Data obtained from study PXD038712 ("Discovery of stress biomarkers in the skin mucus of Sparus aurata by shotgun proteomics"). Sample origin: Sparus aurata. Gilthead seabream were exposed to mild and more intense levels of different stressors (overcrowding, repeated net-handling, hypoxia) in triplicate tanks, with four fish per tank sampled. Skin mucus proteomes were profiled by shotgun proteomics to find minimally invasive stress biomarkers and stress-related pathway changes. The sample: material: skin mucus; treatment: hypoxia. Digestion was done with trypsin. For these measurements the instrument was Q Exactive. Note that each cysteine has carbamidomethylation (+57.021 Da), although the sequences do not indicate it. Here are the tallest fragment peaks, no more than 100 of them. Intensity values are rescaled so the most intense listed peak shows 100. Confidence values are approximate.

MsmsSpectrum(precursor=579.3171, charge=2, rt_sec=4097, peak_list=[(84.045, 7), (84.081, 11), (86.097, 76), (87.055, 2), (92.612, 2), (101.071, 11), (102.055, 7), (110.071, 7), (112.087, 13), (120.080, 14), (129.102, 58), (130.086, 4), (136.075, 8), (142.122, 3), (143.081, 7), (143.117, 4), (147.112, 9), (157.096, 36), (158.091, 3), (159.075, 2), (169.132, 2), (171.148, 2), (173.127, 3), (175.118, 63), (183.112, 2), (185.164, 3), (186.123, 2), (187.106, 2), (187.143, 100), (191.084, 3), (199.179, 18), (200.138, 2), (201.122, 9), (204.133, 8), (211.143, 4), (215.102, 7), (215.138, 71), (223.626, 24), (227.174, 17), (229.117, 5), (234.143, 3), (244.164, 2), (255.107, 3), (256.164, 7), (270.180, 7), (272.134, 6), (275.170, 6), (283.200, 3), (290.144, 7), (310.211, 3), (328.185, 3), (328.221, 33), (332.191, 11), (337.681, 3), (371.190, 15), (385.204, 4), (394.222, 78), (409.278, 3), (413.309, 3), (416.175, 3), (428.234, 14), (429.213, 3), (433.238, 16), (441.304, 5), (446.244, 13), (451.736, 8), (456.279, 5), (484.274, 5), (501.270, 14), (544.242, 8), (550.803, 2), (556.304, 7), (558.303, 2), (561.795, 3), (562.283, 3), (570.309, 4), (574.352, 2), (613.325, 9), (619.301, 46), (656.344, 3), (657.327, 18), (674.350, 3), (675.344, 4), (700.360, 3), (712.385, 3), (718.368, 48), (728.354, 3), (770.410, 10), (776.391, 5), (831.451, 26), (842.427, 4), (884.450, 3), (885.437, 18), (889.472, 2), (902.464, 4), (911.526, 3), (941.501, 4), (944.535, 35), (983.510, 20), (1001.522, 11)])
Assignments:
y1	175.118
y2	290.144
y3	446.244
y5	674.350
y5(2+)	337.681
y6(2+)	394.222
y7	902.464
y7(2+)	451.736
y8	1001.522
y8(2+)	501.270
y9(2+)	550.803
b2	157.096
b3	256.164
b4	371.190
b5	484.274
b7	712.385
b9	983.510
y1-NH3	158.091
y2-H2O	272.134
y3-H2O	428.234
y3-NH3	429.213
y4-NH3	544.242
y5-H2O	656.344
y5-NH3	657.327
y6-NH3	770.410
y7-H2O	884.450
y7-NH3	885.437
a2	129.102
a5	456.279
precursor-H2O(2+)	570.309
internal VD-CO	187.106
internal IL-CO	199.179
internal DI-CO	201.122
internal VD	215.102
internal IL	227.174
internal DI	229.117
internal VDI	328.185
L/I immonium	86.097
R-NH3 immonium	112.087
ID: GVVDILDRDR
Confidence: confident
Share of listed intensity explained: 48%
Bonds covered: 8 of 9
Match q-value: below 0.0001
Protein's organism: Sparus aurata
Precursor neutral mass: 1156.620 Da
Order not fixed by the main ion series: L6-D7
Likely interfering peptide: TILLVGETGAGK (2+), giving y1 147.112, y2 204.133, b2 215.138, y3 275.170, b3 328.221, y4 332.191, y5 433.238, b4 441.304, y6 562.283, y7 619.301, y8 718.368, y9 831.451, y10 944.535